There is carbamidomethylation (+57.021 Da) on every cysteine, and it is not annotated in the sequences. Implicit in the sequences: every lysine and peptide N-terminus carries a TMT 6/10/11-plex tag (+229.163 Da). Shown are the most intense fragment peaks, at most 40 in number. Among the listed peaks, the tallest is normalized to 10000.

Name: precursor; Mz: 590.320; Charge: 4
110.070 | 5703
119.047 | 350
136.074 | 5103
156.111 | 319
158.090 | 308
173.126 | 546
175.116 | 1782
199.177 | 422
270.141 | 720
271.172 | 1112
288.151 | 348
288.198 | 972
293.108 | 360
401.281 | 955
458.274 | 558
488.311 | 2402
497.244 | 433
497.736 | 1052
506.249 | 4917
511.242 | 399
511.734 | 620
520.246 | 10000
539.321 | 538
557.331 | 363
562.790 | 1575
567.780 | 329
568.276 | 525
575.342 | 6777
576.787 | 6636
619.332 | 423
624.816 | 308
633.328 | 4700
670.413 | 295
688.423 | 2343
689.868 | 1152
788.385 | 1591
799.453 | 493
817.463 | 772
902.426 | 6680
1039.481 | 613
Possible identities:
1. LDTGGDNHLLLYELSSIIR (prob. 0.99)
Modified residues: only the fixed ones
Intensity explained: 86%
Cleavages seen: 14 of 18
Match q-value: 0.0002
Residues the ladder does not order: L1-D2, T3-D6
Assignments:
b8++ 520.25
y5 575.34
b7 902.43
b9++ 576.79
imm(H) 110.07
imm(Y) 136.07
b10++ 633.33
y4 488.31
y6 688.42
y1 175.12
b6 788.39
b11++ 689.87
y2-NH3 271.17
y2 288.20
y3 401.28
y7 817.46
internal LSS-H2O 270.14
b8-NH3++ 511.73
b8 1039.48
b2 458.27
b9-NH3++ 568.28
y7-H2O 799.45
b8-H2O++ 511.24
y5-H2O 557.33
internal YE 293.11
internal LSS 288.15
b9-H2O++ 567.78
b10-NH3++ 624.82
y1-NH3 158.09
y6-H2O 670.41

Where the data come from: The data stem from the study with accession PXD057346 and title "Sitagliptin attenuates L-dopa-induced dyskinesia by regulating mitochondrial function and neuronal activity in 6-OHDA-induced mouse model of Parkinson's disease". Sample organism: Mus musculus. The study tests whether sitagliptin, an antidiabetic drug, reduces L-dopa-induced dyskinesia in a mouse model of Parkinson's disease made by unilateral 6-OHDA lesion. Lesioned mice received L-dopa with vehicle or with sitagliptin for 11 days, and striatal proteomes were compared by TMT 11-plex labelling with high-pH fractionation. Experimental condition: run type: fraction series; material: striatum; mixed conditions: vehicle + L-dopa and sitagliptin + L-dopa; fraction: fraction 11. Protease: trypsin. Peptides were fragmented with HCD and the spectra were recorded on Orbitrap Exploris 240.